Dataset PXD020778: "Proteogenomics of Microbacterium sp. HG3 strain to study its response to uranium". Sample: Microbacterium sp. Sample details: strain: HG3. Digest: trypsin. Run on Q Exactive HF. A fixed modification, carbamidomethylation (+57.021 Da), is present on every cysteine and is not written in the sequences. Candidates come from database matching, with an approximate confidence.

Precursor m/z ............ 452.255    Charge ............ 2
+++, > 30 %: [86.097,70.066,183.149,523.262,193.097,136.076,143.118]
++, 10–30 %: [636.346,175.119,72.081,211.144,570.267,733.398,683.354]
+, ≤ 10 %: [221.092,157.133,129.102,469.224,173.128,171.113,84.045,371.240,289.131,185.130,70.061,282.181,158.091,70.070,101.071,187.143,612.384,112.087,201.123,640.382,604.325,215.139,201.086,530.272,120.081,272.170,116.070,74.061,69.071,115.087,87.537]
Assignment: GLPLAYNR - 95%
PTMs: none; Theoretical neutral mass: 902.4974 Da; Intensity explained: 71%; Bond coverage: 4 of 7; Measured neutral mass: 902.495 Da
Ion assignments: 175.12 [y1]; 523.26 [y4]; 636.35 [y5]; 733.40 [y6]; 171.11 [b2]; 158.09 [y1-NH3]; 143.12 [a2]; 157.13 [int(LA-CO)]; 183.15 [int(LP-CO)]; 185.13 [int(LA)]; 211.14 [int(LP)]; 282.18 [int(PLA)]; 70.07 [immonium P]; 86.10 [immonium L/I]; 112.09 [immonium R-NH3]; 136.08 [immonium Y]